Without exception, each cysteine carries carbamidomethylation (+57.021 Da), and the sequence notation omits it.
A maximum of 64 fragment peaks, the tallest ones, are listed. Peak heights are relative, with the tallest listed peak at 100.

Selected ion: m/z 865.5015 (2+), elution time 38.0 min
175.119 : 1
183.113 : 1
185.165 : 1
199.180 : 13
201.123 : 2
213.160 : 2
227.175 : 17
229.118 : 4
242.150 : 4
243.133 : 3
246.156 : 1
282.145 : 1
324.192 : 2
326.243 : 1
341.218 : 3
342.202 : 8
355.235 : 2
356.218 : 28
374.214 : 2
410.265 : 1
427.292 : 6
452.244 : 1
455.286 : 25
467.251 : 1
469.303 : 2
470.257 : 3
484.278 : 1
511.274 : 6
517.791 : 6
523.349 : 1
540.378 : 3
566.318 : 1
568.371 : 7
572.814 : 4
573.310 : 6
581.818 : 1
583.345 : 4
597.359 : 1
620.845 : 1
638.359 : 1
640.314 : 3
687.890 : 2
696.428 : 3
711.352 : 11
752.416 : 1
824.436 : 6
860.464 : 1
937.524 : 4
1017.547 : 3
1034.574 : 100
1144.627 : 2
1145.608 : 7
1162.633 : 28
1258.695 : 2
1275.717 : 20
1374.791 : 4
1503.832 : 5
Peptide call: LIEVLQPLIAEHQAR, 99%
Calculated mass: 1728.9887 Da
Error: -0.1 ppm
Matched intensity: 93%
Taxon: Homo sapiens
Labelled peaks: 1034.574 y9+ | 356.218 b3+ | 1162.633 y10+ | 455.286 b4+ | 1275.717 y11+ | 227.175 b2+ | 199.180 a2+ | 711.352 y6+ | 342.202 internal-IEV | 568.371 b5+ | 1145.608 y10-NH3+ | 517.791 y9++ | 427.292 a4+ | 511.274 y4+ | 573.310 y10-NH3++ | 824.436 y7+ | 1503.832 y13+ | 572.814 y10-H2O++ | 229.118 internal-EV | 242.150 internal-LQ | 1374.791 y12+ | 937.524 y8+ | 640.314 y5+ | 1017.547 y9-NH3+ | 696.428 b6+ | 540.378 a5+ | 243.133 internal-IE | 341.218 internal-VLQ | 201.123 internal-EV-CO | 1144.627 y10-H2O+ | 324.192 internal-IEV-H2O | 213.160 internal-VL | 374.214 y3+ | 1258.695 y11-NH3+ | 687.890 y12++ | 581.818 y10++ | 638.359 y11++ | 752.416 y13++ | 175.119 y1+ | 246.156 y2+ | 185.165 internal-VL-CO

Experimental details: The sample was prepared from Homo sapiens. Sample conditions: run type: fraction series; strain: Hep3B; material: cells; health: hepatocellular carcinoma; method: Q Exactive, data-dependent LC-MS/MS; fraction: fraction 17. Fragment ions were generated by HCD.